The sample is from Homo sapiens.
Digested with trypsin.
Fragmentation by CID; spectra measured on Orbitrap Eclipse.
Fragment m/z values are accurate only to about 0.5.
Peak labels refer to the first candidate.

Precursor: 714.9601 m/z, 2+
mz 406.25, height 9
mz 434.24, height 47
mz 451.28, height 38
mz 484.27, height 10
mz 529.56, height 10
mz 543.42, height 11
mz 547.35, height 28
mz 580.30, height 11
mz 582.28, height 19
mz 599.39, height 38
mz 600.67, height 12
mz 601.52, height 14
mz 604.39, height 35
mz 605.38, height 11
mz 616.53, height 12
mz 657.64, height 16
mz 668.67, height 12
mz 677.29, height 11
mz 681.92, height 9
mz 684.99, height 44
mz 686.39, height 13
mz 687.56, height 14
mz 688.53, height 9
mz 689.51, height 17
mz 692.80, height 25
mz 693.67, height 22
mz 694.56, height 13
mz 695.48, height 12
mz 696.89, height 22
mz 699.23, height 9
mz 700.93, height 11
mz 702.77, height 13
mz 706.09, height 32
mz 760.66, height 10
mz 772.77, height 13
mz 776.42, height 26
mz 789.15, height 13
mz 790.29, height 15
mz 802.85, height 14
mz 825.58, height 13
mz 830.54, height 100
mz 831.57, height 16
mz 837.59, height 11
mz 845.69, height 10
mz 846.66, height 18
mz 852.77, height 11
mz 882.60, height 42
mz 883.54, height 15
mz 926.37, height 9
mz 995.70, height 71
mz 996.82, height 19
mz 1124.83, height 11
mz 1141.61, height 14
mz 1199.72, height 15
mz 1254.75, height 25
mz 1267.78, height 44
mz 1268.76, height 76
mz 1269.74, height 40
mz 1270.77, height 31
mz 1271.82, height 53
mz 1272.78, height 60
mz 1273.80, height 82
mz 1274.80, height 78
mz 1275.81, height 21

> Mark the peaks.
599.39 y5, 825.58 y7 +II, 882.60 y8 +G, 995.70 y9 +L, 434.24 b1 +[TMTpro]-E, 547.35 b2 +L, 604.39 b3 +G, 830.54 b5 +II, 1141.61 b8 +PTI, 1254.75 b9 +I, 406.25 a1, 689.51 a4, 706.09 p-H2O++, 605.38 b3 13C, 831.57 b5 13C, 883.54 y8 13C, 996.82 y9 13C

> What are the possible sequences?
[TMTpro]-ELGIIPTIIR 99%

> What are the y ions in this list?
y5, y7, y8 and y9.

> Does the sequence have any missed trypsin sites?
Missed cleavages: none.

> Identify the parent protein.
Probable aminopeptidase NPEPL1 (NPEPL1, Q8NDH3), residues 207 to 216.